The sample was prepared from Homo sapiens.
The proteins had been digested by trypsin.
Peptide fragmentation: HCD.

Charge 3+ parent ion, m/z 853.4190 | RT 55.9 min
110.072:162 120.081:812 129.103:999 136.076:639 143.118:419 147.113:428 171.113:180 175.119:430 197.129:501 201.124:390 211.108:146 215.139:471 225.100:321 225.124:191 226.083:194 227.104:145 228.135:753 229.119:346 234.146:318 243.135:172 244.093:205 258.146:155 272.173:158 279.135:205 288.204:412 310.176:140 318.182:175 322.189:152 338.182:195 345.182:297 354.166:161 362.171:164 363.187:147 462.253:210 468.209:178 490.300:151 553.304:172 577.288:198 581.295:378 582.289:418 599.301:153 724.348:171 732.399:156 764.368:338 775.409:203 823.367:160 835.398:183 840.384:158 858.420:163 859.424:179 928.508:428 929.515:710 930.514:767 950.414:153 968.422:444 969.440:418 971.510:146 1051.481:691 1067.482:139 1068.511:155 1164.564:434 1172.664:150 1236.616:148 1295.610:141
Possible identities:
- SHLGAENNIDLVLN[+0.9840]VEDFDVESK	likely
- SHLGAENNIDLVLNVEDFDVESK as its M+1 isotope	long shot
The extra dalton could be deamidation or an isotope peak.
Observed mass: 2557.235 Da
Ion assignments (first sequence): 129.10 -> y1-H2O, 120.08 -> imm. F, 1051.48 -> b10, 968.42 -> y8, 1164.56 -> b11, 147.11 -> y1, 225.10 -> b2, 234.15 -> y2, 345.18 -> y3-H2O, 462.25 -> y4, 577.29 -> y5, 338.18 -> b3, 859.42 -> y15-H2O^2, 724.35 -> y6, 362.17 -> FDV internal, 110.07 -> imm. H, 354.17 -> y6-NH3^2, 823.37 -> b8, 950.41 -> y8-H2O, 363.19 -> y3, 1295.61 -> y11, 1067.48 -> y9